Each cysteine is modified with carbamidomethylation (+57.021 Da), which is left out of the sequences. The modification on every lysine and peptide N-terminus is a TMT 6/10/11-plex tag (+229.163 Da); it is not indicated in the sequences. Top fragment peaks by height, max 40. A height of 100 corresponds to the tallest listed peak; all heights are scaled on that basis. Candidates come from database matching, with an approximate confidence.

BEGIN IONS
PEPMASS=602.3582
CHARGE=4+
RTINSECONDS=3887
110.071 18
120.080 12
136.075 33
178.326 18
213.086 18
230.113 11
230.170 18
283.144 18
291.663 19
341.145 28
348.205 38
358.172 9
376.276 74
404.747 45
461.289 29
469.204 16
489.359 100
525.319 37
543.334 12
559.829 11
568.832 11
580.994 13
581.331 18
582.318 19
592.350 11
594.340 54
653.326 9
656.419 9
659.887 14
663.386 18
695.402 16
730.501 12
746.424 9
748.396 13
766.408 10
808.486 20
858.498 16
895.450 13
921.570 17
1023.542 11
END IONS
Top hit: QSHLLLQSSIPDQQLLK
Posterior probability: 0.99
Could also be: n/a
Molecular formula: C102[13C]8H186N26[15N]2O31
Theoretical neutral mass: 2405.4048 Da
Intensity explained: 64%
Cleavages seen: 9 of 16
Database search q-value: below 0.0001
Taxon: Homo sapiens
Observed mass: 2405.404 Da
Stretches of unproven order: Q1-H3, S9-Q13, Q14-L15
Peak labels: 489.359 (y2+); 376.276 (y1+); 404.747 (b5++); 348.205 (b4++); 525.319 (b7++); 461.289 (b6++); 341.145 (internal-PDQ); 808.486 (b5+); 291.663 (b3++); 582.318 (b3+); 213.086 (internal-PD); 110.071 (imm H); 230.170 (whole tag); 921.570 (b6+); 469.204 (internal-PDQQ); 695.402 (b4+); 659.887 (b10-H2O++); 730.501 (y4+); 559.829 (b8-H2O++); 568.832 (b8++)
Likely co-fragmented peptide: VVDLM[+15.9949]AHMASKE (3+), giving 543.334 (b3+); 592.350 (y3+); 656.419 (b4+); 663.386 (y4+)

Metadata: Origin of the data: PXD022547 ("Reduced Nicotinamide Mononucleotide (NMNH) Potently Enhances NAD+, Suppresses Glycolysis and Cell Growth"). The sample comes from Homo sapiens. Recorded for this sample: material: cultured cells. Digestion was done with trypsin. Instrument used: Orbitrap Fusion Lumos. Fragmentation used: HCD.